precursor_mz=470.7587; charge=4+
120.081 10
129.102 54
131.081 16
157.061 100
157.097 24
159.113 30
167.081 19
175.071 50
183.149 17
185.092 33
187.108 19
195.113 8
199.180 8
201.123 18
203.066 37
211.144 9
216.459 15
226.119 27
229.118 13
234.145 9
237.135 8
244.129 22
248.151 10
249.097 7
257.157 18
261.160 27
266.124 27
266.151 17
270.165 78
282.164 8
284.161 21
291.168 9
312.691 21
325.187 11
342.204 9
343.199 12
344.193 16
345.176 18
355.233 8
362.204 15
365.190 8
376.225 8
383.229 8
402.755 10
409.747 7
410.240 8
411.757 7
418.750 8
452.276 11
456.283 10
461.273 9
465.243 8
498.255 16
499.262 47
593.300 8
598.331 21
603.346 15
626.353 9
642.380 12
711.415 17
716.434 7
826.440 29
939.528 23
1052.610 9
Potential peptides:
- SDPSVVDKIIDIVHQSK - 99%
Elemental formula: C82H138N22O28; Calculated monoisotopic mass: 1879.0051 Da; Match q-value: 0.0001; From protein: Acetyl-coenzyme A synthetase (AA0117_g8690, A0A177E181); Position in protein: 653-669; Precursor neutral mass: 1879.006 Da; Peptide ends: one end was not made by the enzyme
Peak assignments: 129.102: y1-H2O, 175.071: a2, 203.066: b2, 234.145: y2, 266.151: internal PSV-H2O, 284.161: internal PSV, 342.204: internal IID, 343.199: internal VDK, 344.193: y3-H2O, 345.176: y3-NH3, 362.204: y3, 383.229: internal PSVV, 456.283: internal VDKI, 465.243: internal DIVH, 498.255: internal PSVVD, 499.262: y4, 598.331: y5, 626.353: internal PSVVDK, 711.415: y6, 826.440: y7, 939.528: y8, 1052.610: y9

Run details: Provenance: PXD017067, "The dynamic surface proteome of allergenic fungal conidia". Experimental condition: organism: Alternaria alternata; material: resting conidia. Digestion was done with trypsin. Instrument: Q Exactive.